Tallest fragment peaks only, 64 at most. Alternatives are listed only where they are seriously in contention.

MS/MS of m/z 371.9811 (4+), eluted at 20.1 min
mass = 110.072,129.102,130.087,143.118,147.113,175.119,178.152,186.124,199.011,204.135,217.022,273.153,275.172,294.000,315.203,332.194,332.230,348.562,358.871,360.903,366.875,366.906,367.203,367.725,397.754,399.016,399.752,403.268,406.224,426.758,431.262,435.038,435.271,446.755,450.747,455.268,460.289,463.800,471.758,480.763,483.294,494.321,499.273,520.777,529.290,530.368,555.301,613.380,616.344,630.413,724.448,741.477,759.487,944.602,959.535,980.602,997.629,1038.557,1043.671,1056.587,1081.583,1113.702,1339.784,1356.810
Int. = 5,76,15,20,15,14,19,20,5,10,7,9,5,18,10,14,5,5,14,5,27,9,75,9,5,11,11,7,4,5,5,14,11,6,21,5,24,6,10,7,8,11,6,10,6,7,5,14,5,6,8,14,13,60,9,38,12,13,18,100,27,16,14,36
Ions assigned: y1 +K 147.113 | y2 +G 204.135 | y3 +A 275.172 | y4 +G 332.194 | y5 +V 431.262 | y6++ +N 273.153 | y7 +A 616.344 | y14 1356.810 | b2++ +KK 129.102 | b7 741.477 | y1-NH3 130.087 | y2-H2O 186.124 | y14-NH3 1339.784 | b7-NH3 724.448 | prec-NH3++++ 367.725
Sequence: KKVRGTAKANVGAGK
Confidence: 0.95
Mass error: +0.4 ppm
Bonds covered: 10 of 14
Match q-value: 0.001
From protein: Small ribosomal subunit protein eS24 (RPS24, P62847)
Location: 115-129
Taxon: Homo sapiens
Neutral mass: 1483.895 Da
Order not shown by the fragments: V3-A7

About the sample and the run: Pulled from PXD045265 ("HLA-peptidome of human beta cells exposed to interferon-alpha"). The analysed material came from Homo sapiens. Sample conditions: strain: ECN90 beta-cell line; material: pancreatic beta cells; treatment: interferon-alpha; fraction: odd HPLC fractions pool. No enzymatic digestion preceded the measurement of these peptides. Which instrument? Q Exactive HF.